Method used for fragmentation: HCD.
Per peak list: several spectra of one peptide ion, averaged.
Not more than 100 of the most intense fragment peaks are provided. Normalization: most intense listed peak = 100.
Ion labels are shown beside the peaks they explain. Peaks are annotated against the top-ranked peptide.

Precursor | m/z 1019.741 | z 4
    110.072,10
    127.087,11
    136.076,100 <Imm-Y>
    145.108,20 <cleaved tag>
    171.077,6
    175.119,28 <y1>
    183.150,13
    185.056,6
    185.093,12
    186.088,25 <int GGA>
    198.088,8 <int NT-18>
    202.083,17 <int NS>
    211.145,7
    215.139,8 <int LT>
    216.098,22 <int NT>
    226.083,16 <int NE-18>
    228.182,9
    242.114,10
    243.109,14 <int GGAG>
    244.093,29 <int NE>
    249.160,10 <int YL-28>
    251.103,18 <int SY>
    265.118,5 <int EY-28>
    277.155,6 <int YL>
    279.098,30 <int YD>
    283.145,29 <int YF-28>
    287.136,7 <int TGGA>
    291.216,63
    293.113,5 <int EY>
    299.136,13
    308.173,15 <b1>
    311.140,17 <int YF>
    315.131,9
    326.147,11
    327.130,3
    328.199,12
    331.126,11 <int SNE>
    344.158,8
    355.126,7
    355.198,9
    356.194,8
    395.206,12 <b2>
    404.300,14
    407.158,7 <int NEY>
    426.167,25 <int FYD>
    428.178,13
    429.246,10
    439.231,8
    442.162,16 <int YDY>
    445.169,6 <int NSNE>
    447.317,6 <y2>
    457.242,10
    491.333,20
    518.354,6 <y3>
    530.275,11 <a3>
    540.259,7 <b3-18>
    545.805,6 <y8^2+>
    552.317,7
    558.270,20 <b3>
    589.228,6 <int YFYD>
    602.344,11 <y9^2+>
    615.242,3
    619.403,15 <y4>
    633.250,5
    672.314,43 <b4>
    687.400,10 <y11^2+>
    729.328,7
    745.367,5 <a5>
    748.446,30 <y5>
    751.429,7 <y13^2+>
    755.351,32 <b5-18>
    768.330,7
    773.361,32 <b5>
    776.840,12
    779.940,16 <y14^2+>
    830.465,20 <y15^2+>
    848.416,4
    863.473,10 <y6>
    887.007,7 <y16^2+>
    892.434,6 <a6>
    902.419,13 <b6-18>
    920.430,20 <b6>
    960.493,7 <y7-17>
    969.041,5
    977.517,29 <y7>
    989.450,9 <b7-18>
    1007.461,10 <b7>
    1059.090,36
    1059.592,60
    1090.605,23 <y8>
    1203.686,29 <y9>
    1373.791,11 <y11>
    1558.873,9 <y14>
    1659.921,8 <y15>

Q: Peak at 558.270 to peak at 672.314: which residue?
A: With a residue mass of 114.043, asparagine (N) matches the gap of 114.044.

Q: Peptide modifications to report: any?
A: Yes, modified as follows: an iTRAQ 4-plex tag on the N-terminus and an iTRAQ 4-plex tag on K32.

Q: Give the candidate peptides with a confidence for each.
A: [iTRAQ4plex]-YSYNTFSTNSNEYFYDYLTGGAGILINDETAK[iTRAQ4plex]R, probability 0.99